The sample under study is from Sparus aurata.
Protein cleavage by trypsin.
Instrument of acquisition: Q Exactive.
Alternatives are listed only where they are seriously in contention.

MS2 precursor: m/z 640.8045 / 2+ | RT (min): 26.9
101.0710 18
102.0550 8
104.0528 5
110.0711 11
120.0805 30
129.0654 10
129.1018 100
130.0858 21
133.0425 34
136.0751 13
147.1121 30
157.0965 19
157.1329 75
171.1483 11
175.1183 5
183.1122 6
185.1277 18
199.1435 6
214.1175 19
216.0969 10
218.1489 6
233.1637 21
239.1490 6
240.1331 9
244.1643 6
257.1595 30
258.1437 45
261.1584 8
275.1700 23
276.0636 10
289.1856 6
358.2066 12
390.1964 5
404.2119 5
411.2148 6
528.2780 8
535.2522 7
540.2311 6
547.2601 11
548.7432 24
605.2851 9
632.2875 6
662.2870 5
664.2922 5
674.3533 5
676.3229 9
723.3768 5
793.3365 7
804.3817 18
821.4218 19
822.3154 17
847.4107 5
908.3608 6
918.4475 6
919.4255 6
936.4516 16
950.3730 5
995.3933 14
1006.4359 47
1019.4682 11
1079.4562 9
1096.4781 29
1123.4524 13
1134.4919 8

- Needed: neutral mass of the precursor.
  The expression (m/z − 1.00728) × 2 evaluates to 1279.594 Da.

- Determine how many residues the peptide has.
  Peptide length = 10 residues.

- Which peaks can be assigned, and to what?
  101.0710: Q immonium
120.0805: F immonium
129.1018: y1-H2O+
130.0858: y1-NH3+
133.0425: C(cam) immonium
147.1121: y1+
157.1329: a2+
185.1277: b2+
257.1595: y2-H2O+
258.1437: y2-NH3+
275.1700: y2+
276.0636: int C[Carbamidomethyl]D
390.1964: y3+
411.2148: y6++
540.2311: y8-NH3++
547.2601: int DFRQ
548.7432: y8++
605.2851: y9++
632.2875: precursor-NH3++
674.3533: y5+
821.4218: y6+
919.4255: y7-NH3+
936.4516: y7+
1006.4359: b8+
1079.4562: y8-NH3+
1096.4781: y8+
1134.4919: b9+

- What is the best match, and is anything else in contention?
  ALC[Carbamidomethyl]DFRQDQK
Estimated probability: 0.99
Looks chimeric with: GVGASDEEMDAAK [z=2] - b2+ 157.0965, b3+ 214.1175, y2+ 218.1489, y3+ 289.1856, y4+ 404.2119, y5+ 535.2522, y6+ 664.2922, y7+ 793.3365, y8+ 908.3608, y9+ 995.3933, y11+ 1123.4524